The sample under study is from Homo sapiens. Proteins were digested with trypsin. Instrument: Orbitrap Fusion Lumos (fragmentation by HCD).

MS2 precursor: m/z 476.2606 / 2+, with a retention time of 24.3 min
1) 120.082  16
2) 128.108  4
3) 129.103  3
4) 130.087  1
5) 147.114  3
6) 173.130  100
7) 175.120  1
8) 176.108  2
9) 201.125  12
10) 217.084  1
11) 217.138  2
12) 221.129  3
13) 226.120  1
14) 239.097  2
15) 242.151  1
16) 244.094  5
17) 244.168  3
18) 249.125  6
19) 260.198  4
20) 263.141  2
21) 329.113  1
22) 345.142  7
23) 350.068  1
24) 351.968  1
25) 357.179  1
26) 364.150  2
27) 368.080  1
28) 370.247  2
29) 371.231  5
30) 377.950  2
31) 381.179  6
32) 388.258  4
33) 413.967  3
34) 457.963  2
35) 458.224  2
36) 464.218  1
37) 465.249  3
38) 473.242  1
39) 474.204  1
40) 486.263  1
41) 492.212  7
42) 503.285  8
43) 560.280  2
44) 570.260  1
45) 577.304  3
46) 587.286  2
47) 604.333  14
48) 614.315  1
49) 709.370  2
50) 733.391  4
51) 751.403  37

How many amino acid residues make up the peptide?
Residue count: 8.

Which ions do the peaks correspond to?
mz,ion
147.11,y1 +K
260.20,y2 +L
388.26,y3 +Q
503.29,y4 +D
604.33,y5 +T
751.40,y6 +F
201.13,b2 +SI
129.10,y1-H2O
130.09,y1-NH3
370.25,y3-H2O
371.23,y3-NH3
486.26,y4-NH3
733.39,y6-H2O
173.13,a2
217.08,int. TD
221.13,int. FT-CO
242.15,int. QL
244.09,int. DQ
249.13,int. FT
345.14,int. TDQ
357.18,int. DQL
364.15,int. FTD
458.22,int. TDQL
492.21,int. FTDQ
120.08,Imm-F

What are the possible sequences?
SIFTDQLK, 0.99

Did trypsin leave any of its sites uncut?
Missed sites: 0.

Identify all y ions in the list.
y1, y2, y3, y4, y5 and y6.

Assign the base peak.
m/z 173.130 corresponds to a2, i.e. the first 2 residues (SI), charge 1+, minus CO.

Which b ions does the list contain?
b2.